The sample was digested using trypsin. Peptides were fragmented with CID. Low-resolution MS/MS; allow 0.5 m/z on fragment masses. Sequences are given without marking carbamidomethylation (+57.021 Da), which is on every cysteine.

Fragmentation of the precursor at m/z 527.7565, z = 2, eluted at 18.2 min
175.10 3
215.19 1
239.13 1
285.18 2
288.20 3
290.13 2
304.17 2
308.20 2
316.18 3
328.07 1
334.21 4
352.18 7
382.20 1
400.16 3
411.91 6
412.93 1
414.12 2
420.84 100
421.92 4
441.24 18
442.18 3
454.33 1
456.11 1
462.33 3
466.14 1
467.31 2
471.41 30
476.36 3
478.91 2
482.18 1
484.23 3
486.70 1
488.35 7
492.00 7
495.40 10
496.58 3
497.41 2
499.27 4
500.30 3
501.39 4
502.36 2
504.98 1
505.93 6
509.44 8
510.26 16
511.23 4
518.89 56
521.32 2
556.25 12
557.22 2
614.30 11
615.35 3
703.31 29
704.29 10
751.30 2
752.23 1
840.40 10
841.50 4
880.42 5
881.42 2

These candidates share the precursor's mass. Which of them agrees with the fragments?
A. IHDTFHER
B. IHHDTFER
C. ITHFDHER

Candidate C: ITHFDHER. How many b and y ions match? 8 for A, 6 for B and 14 for C.

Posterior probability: 0.99
Peak identities: y1 175.10 | y2 304.17 | b3-H2O 334.21 | b3 352.18 | y6 2+ 420.84 | y3 441.24 | y3 isotope 442.18 | y7 2+ 471.41 | b4 499.27 | parent-H2O 2+ 518.89 | y4 556.25 | y4 isotope 557.22 | b5 614.30 | b5 isotope 615.35 | y5 703.31 | y5 isotope 704.29 | y6 840.40 | y6 isotope 841.50 | b7 880.42 | b7 isotope 881.42